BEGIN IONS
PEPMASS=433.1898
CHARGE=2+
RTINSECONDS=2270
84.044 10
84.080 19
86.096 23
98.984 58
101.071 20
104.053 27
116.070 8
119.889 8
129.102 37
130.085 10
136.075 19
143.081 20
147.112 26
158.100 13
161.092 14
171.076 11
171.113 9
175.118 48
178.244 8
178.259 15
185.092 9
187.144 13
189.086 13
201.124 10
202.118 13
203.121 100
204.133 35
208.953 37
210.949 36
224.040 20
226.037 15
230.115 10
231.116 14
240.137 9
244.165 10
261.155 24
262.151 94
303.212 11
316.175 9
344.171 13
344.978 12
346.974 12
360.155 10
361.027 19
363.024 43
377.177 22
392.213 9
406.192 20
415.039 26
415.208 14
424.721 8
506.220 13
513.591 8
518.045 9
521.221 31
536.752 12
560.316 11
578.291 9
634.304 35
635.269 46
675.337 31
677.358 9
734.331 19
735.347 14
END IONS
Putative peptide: MVEEN(deam)SR
Match probability: 99%
Runners-up: -
PTMs: deamidation on N5
Molecular formula: C33H56N10O15S
Calculated monoisotopic mass: 864.3647 Da
Cleavages seen: 6 of 6
Observed mass: 864.365 Da
Residues whose order the peaks leave open: none
Peak annotations: 84.04 is imm E-H2O | 104.05 is imm M | 175.12 is y1 | 203.12 is a2 | 231.12 is b2 | 262.15 is y2 | 360.16 is b3 | 377.18 is y3 | 506.22 is y4 | 734.33 is y6

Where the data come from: Conditions of this sample: organism: Saccharomyces cerevisiae. Digestion protease: trypsin. Fragmentation | HCD.